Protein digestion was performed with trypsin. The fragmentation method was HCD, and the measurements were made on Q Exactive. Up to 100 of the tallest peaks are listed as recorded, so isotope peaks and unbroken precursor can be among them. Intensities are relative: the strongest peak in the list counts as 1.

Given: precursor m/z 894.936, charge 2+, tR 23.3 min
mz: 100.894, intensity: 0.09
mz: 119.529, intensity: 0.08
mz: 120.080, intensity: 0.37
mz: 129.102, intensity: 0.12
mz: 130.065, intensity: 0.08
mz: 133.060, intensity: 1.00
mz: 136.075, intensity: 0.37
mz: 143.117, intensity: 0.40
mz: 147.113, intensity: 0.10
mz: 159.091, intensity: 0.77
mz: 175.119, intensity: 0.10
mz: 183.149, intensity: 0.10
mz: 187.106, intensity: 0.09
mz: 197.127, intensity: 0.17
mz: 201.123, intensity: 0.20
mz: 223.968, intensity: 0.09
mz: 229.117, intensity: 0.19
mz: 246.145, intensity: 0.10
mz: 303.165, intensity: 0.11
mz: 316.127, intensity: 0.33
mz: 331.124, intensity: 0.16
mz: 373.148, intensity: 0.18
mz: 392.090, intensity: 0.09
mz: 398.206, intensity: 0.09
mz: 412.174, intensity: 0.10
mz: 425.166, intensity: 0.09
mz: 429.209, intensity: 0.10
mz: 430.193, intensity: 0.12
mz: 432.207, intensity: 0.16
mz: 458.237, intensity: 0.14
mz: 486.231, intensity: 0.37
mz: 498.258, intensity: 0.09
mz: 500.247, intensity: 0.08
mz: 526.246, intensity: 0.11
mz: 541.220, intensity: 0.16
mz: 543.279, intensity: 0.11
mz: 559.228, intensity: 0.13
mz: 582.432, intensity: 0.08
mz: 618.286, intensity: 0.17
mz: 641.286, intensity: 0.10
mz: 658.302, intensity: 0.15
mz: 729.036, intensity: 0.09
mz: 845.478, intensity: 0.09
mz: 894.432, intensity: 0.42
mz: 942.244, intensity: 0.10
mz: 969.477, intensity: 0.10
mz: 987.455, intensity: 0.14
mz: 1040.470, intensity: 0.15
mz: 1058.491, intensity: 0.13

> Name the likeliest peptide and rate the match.
EVSNEVLSEAIWEGLN - 99%

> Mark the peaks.
* 133.060 = y1
* 159.091 = W immonium
* 187.106 = int VS
* 201.123 = a2
* 229.117 = b2
* 246.145 = y2
* 303.165 = y3
* 316.127 = int WE
* 331.124 = int SNE
* 373.148 = int WEG
* 429.209 = int IWE
* 430.193 = b4
* 432.207 = y4
* 486.231 = int IWEG
* 500.247 = int EAIW
* 541.220 = b5-H2O
* 559.228 = b5
* 618.286 = y5
* 658.302 = b6
* 987.455 = b9
* 1058.491 = b10

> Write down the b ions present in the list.
b2, b4, b5, b6, b9 and b10.